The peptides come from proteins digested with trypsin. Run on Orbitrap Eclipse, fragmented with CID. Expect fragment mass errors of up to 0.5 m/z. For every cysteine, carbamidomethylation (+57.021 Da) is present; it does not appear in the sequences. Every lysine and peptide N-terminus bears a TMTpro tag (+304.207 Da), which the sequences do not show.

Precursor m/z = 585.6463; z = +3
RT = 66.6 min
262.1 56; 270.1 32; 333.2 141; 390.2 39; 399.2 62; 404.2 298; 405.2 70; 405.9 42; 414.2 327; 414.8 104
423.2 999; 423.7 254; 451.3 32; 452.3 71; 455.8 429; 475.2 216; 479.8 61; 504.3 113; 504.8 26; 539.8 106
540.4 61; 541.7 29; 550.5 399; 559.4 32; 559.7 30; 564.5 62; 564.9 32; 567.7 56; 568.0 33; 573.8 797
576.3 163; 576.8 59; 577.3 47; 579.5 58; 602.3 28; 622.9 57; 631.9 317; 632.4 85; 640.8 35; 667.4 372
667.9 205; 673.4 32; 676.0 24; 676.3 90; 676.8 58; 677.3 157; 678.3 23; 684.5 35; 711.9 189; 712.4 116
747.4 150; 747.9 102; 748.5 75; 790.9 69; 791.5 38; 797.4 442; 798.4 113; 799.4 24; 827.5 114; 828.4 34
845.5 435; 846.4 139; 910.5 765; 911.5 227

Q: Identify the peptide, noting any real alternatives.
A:
1. FETDLPATTAAASR - near certain

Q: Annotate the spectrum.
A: 333.2 -> y3, 404.2 -> y4, 405.2 -> y4 13C, 423.2 -> y9²⁺, 452.3 -> b1, 455.8 -> b5²⁺, 475.2 -> y5, 479.8 -> y10²⁺, 504.3 -> b6²⁺, 539.8 -> b7²⁺, 576.3 -> y6, 631.9 -> b9-H2O²⁺, 667.4 -> b10-H2O²⁺, 676.3 -> b10²⁺, 677.3 -> y7, 678.3 -> y7 13C, 711.9 -> b11²⁺, 747.4 -> b12²⁺, 790.9 -> b13²⁺, 797.4 -> b4, 798.4 -> b4 13C, 827.5 -> y9-H2O, 828.4 -> y9-H2O 13C, 845.5 -> y9, 846.4 -> y9 13C, 910.5 -> b5, 911.5 -> b5 13C

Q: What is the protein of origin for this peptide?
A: Aminopeptidase N (KY5_1979c, A0A291Q691), residues 497 to 510.

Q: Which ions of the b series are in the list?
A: b1, b4, b5, b6, b7, b10, b11, b12 and b13.